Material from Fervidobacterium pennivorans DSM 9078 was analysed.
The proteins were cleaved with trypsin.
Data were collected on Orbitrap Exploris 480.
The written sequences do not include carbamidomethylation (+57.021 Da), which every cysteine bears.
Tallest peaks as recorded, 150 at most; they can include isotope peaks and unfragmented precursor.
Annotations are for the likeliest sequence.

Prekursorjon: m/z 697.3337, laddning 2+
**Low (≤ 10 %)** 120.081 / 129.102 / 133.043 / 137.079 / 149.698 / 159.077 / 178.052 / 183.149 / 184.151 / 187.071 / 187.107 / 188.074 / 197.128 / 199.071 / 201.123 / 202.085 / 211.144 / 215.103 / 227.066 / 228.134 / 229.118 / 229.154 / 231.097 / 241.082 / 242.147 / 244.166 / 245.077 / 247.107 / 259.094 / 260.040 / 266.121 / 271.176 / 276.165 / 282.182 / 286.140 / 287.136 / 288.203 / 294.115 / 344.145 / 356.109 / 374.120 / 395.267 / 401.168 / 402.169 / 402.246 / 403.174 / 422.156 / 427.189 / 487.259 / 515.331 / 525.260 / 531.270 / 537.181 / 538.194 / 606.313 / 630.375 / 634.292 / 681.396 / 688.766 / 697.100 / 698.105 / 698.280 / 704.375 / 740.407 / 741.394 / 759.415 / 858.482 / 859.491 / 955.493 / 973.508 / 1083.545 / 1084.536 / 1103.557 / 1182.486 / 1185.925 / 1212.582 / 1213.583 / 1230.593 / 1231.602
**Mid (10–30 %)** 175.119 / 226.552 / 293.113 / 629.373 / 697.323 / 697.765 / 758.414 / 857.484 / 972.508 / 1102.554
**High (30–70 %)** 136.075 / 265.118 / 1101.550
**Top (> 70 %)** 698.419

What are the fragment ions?
136.075 -> Y immonium | 265.118 -> a2 | 1101.550 -> y9 | 758.414 -> y6 | 293.113 -> b2 | 972.508 -> y8 | 1102.554 -> y9 iso1 | 857.484 -> y7 | 175.119 -> y1 | 629.373 -> y5 | 759.415 -> y6 iso1 | 973.508 -> y8 iso1 | 402.246 -> y3 | 858.482 -> y7 iso1 | 1230.593 -> y10 | 266.121 -> a2 iso1 | 1231.602 -> y10 iso1 | 1083.545 -> y9-H2O | 515.331 -> y4 | 288.203 -> y2 | 1103.557 -> y9 iso2 | 630.375 -> y5 iso1 | 137.079 -> Y immonium iso1 | 422.156 -> b3 | 537.181 -> b4 | 201.123 -> internal VE-CO | 229.118 -> internal VE | 245.077 -> internal ED | 1212.582 -> y10-H2O | 1213.583 -> y10-H2O iso1 | 344.145 -> internal EDV | 356.109 -> internal EED-H2O | 259.094 -> internal EE | 241.082 -> internal EE-H2O | 187.107 -> internal DV-CO | 294.115 -> b2 iso1 | 741.394 -> y6-NH3 | 374.120 -> internal EED | 859.491 -> y7 iso2 | 955.493 -> y8-NH3 | 215.103 -> internal DV | 227.066 -> internal ED-H2O | 231.097 -> internal EE-CO | 740.407 -> y6-H2O | 228.134 -> internal NI | 271.176 -> y2-NH3

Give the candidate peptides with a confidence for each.
YEEDVENINLR
P(correct): 99%
Alternative assignments: none in contention

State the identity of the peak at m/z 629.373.
The peak at m/z 629.373 belongs to y5, i.e. the last 5 residues (NINLR), charge 1+.

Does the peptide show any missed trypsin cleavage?
Missed sites: 0.

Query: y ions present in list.
y1, y2, y3, y4, y5, y6, y7, y8, y9 and y10.

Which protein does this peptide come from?
Uncharacterized protein (Ferpe_0046, H9U9L5), residues 24 to 34.